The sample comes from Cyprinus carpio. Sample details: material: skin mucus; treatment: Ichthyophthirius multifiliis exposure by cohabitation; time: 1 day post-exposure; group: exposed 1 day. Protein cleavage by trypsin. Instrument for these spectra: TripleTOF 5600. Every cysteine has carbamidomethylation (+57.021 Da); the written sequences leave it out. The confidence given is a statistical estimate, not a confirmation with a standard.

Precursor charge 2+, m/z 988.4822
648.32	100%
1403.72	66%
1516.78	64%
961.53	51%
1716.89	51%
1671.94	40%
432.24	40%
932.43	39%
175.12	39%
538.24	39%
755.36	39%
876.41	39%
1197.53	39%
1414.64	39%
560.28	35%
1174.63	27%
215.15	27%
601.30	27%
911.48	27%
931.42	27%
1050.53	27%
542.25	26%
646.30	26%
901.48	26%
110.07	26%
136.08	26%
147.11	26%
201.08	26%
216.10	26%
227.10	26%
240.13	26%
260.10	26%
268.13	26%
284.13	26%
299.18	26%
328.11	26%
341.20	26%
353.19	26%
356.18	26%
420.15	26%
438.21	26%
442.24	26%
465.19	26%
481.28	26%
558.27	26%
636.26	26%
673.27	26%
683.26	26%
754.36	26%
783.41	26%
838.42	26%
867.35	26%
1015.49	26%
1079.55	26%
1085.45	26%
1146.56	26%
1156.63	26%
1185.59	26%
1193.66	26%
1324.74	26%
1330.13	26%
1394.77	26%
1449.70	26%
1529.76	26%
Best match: MQAELDNVNSLLSEVEGK - probable, 90%
Mods: none
Elemental formula: C82H138N22O32S
Calculated mass: 1974.9568 Da
Precursor error: -3.5 ppm
Share of listed intensity explained: 27%
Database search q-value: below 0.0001
Residues the ladder does not order: M1-Q2, A3-E4, D6-N7, V8-N9, S10-L12, S13-E14, V15-G17
Peak labels:
648.32	100% (y6)
1403.72	66% (y13)
1516.78	64% (y14)
961.53	51% (y9)
1716.89	51% (y16)
1671.94	40% (?)
432.24	40% (y4)
932.43	39% (?)
175.12	39% (?)
538.24	39% (?)
755.36	39% (?)
876.41	39% (?)
1197.53	39% (b11-18)
1414.64	39% (?)
560.28	35% (?)
1174.63	27% (y11)
215.15	27% (?)
601.30	27% (?)
911.48	27% (?)
931.42	27% (?)
1050.53	27% (?)
542.25	26% (?)
646.30	26% (?)
901.48	26% (?)
110.07	26% (?)
136.08	26% (?)
147.11	26% (y1)
201.08	26% (?)
216.10	26% (?)
227.10	26% (?)
240.13	26% (?)
260.10	26% (b2)
268.13	26% (?)
284.13	26% (?)
299.18	26% (?)
328.11	26% (?)
341.20	26% (?)
353.19	26% (?)
356.18	26% (?)
420.15	26% (?)
438.21	26% (?)
442.24	26% (?)
465.19	26% (?)
481.28	26% (?)
558.27	26% (?)
636.26	26% (?)
673.27	26% (?)
683.26	26% (?)
754.36	26% (?)
783.41	26% (?)
838.42	26% (?)
867.35	26% (?)
1015.49	26% (?)
1079.55	26% (?)
1085.45	26% (b10-17)
1146.56	26% (?)
1156.63	26% (y11-18)
1185.59	26% (?)
1193.66	26% (?)
1324.74	26% (?)
1330.13	26% (?)
1394.77	26% (?)
1449.70	26% (?)
1529.76	26% (?)